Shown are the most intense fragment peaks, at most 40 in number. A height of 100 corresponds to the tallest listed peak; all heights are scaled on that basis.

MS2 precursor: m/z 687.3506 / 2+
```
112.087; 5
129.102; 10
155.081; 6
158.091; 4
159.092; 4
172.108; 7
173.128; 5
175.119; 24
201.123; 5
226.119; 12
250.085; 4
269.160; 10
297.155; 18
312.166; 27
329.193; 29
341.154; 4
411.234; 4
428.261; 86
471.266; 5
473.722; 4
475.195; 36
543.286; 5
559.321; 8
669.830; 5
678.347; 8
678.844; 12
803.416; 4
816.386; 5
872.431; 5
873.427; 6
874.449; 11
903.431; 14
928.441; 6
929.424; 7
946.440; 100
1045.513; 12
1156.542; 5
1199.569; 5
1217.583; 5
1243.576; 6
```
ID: LSGGRSC[Carbamidomethyl]LDVPGR
Conf.: very strong, 99%
Chemical formula: C55H96N20O19S
Intensity explained: 72%
Cleavages seen: 6 of 12
Neutral mass: 1372.687 Da
Residues whose order the peaks leave open: L1-S2, G3-R5, S6-L8, P11-G12
Labelled peaks:
112.087,immonium R-NH3
155.081,internal PG
158.091,y(1)-NH3
173.128,a(2)
175.119,y(1)
201.123,b(2)
297.155,b(4)-H2O
312.166,y(3)-NH3
329.193,y(3)
411.234,y(4)-NH3
428.261,y(4)
471.266,b(5)
473.722,b(9)++
543.286,y(5)
678.347,p-H2O++
678.844,p-NH3++
903.431,y(8)
946.440,b(9)
1045.513,b(10)
1156.542,y(11)-NH3
1199.569,b(12)
1243.576,y(12)-NH3

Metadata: Sample conditions: run type: standard. The method of fragmentation was HCD. Sample: chemically synthesised peptides.